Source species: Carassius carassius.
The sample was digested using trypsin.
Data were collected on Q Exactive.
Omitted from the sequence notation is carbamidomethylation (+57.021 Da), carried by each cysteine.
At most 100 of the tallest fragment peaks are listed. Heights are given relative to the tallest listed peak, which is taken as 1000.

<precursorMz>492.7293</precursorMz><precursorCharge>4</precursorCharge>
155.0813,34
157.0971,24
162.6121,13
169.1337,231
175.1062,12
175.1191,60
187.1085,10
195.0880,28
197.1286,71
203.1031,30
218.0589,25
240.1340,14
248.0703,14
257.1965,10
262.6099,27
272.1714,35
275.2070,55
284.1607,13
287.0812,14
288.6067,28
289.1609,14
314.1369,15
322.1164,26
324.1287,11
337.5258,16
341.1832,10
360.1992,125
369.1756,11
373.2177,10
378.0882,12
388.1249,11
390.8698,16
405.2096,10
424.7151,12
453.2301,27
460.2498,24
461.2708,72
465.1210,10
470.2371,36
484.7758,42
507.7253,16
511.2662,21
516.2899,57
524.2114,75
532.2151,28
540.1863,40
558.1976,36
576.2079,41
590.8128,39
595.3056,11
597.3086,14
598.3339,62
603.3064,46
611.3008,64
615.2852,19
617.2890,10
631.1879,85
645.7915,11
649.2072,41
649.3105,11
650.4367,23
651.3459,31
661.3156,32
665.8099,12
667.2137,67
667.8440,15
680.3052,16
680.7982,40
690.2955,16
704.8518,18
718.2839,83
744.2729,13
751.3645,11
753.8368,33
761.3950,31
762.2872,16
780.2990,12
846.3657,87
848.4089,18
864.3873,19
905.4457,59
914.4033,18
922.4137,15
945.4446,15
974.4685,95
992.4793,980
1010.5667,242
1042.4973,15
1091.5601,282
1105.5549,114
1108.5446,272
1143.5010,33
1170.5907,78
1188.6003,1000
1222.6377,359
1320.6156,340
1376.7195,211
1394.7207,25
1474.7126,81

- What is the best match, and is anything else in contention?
  TTSCGCLPVSGSYHGEKK
Match confidence: 0.99

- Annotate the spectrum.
  1188.6003 y11, 992.4793 y9, 1091.5601 y10, 169.1337 internal PV-CO, 974.4685 y9-H2O, 1170.5907 y11-H2O, 461.2708 y4, 197.1286 internal PV, 667.2137 b6, 598.3339 y5, 905.4457 y8, 275.2070 y2, 649.2072 b6-H2O, 651.3459 y12 2+, 761.3950 y6, 203.1031 b2, 195.0880 internal HG, 453.2301 y8 2+, 218.0589 internal CG, 762.2872 b7-H2O, 248.0703 internal SC, 284.1607 internal PVS, 175.1062 a2, 780.2990 b7, 378.0882 internal CGC, 424.7151 y7 2+, 324.1287 internal HGE, 751.3645 y14-NH3 2+, 257.1965 y2-H2O, 465.1210 internal SCGC, 187.1085 internal VS, 341.1832 internal PVSG